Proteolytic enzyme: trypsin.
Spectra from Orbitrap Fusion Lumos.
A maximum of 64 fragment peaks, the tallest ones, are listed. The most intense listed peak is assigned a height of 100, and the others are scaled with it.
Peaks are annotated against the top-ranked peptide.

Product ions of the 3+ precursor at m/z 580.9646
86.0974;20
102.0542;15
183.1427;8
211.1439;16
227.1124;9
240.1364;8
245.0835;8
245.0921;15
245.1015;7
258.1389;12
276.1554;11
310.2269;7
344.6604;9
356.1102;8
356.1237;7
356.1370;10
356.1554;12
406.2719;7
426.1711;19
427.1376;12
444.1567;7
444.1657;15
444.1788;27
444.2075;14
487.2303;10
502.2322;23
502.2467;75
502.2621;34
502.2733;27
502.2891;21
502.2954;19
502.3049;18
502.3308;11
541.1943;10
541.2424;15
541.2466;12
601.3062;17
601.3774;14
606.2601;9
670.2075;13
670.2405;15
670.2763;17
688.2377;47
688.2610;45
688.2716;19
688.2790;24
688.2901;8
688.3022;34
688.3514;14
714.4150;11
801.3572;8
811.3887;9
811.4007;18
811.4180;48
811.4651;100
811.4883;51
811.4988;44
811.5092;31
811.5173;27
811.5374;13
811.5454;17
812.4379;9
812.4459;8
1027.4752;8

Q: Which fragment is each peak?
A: y2+ (276.16), y4+ (502.25), y5+ (601.31), y6+ (714.42), y7+ (811.47), b4+ (444.18), b5+ (541.24), b6+ (688.26), b7+ (801.36), b9+ (1027.48), y2-H2O+ (258.14), b3-NH3+ (356.11), b4-H2O+ (426.17), b4-NH3+ (427.14), b6-H2O+ (670.24), int(PEE) (356.16), int(PM(+15.99)IE) (487.23), imm L/I (86.10), imm E (102.05)

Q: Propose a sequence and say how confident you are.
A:
1. QEDAPM(+15.99)IEPLVPEEK | 99%